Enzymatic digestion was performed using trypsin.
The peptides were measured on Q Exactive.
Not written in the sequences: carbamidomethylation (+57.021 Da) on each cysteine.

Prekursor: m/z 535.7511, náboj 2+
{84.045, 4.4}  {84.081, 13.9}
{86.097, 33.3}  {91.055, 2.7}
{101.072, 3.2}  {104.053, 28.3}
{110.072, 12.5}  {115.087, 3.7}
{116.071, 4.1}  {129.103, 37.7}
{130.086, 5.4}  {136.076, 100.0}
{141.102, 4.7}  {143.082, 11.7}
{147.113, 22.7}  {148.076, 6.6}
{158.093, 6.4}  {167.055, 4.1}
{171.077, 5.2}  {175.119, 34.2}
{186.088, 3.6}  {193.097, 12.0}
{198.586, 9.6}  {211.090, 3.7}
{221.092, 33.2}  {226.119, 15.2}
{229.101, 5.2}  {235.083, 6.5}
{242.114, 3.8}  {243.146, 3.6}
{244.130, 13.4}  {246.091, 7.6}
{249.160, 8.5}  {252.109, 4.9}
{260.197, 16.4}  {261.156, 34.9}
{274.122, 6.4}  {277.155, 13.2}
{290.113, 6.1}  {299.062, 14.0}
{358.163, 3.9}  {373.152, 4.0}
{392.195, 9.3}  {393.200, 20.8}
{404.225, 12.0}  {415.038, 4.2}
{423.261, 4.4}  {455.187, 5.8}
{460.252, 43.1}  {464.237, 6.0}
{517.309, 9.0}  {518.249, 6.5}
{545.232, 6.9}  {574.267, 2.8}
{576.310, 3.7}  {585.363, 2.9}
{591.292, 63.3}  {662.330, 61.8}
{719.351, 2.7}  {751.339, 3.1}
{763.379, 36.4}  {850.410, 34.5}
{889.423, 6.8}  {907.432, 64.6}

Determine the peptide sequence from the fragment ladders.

Taking the precursor at m/z 535.7511 with its charge of 2+, we get a neutral mass of 1069.488 Da.

Series: y; read from: C-terminus; start: water plus a proton (19.018):
y1 175.119: +156.101 = R
y ion 460.252: +285.133 = a gap that could be E + R, or V + W
y ion 591.292: +131.040 = M
y ion 662.330: +71.038 = A
y ion 763.379: +101.049 = T
y ion 850.410: +87.031 = S
y ion 907.432: +57.022 = G
Mass difference, last y ion to MH+: 163.06 = Y

Reading, N- to C-terminus: YGSTAM{285.133}R (unresolved stretches are given as masses).

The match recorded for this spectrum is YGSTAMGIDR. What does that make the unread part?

GID accounts for the 285.133 gap (calc. 285.132).
Calculated mass 1069.486 Da; observed 1069.488 Da.

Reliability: 99%
Peak identities: Y immonium at 136.08; y9 at 907.43; y5 at 591.29; y6 at 662.33; y4 at 460.25; y7 at 763.38; y8 at 850.41; y1 at 175.12; L/I immonium at 86.10; b2 at 221.09; M immonium at 104.05; a2 at 193.10; y9-H2O at 889.42; y1-NH3 at 158.09; b3-H2O at 290.11; y5-NH3 at 574.27